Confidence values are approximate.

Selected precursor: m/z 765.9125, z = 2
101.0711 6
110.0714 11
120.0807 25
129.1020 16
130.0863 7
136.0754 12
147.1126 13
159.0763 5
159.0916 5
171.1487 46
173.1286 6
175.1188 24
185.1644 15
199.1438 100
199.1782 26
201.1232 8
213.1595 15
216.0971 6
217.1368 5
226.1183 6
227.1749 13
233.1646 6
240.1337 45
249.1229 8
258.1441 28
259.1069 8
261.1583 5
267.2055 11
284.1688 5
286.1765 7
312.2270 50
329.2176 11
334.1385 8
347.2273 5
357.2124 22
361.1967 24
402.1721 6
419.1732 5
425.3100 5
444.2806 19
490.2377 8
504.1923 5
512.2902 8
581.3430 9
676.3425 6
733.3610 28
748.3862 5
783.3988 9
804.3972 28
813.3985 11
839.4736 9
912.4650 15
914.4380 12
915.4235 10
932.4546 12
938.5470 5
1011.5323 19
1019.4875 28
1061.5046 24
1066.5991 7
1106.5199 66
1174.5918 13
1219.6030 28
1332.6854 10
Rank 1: VVIISSQAGSVEWR
P(correct): 0.90
Mods: none
Chemical formula: C68H111N19O21
Calculated monoisotopic mass: 1529.8202 Da
Share of listed intensity explained: 57%
Backbone bonds with an ion: 11 of 13
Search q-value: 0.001
Measured neutral mass: 1529.810 Da
Stretches of unproven order: S10-V11
Matched peaks: y1 175.1188, y2 361.1967, y3 490.2377, y5 676.3425, y6 733.3610, y7 804.3972, y8 932.4546, y9 1019.4875, y10 1106.5199, y11 1219.6030, y12 1332.6854, b2 199.1438, b3 312.2270, b4 425.3100, y8-H2O 914.4380, y8-NH3 915.4235, a2 171.1487, internal-IS-CO 173.1286, internal-VI-CO 185.1644, internal-II-CO 199.1782, internal-IS 201.1232, internal-VI 213.1595, internal-SQ 216.0971, internal-II 227.1749, Q immonium 101.0711, W immonium 159.0916

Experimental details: Species sampled: Prorocentrum donghaiense. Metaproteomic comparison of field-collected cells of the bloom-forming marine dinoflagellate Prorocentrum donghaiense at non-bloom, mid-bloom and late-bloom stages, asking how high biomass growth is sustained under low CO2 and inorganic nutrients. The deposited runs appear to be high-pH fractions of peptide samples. Experimental condition: material: cells (field phytoplankton); setting: coastal sea, dinoflagellate bloom area; extract: tryptic peptides, high-pH reversed-phase fraction. The enzyme used for digestion was trypsin. Which instrument and fragmentation? Q Exactive HF and HCD.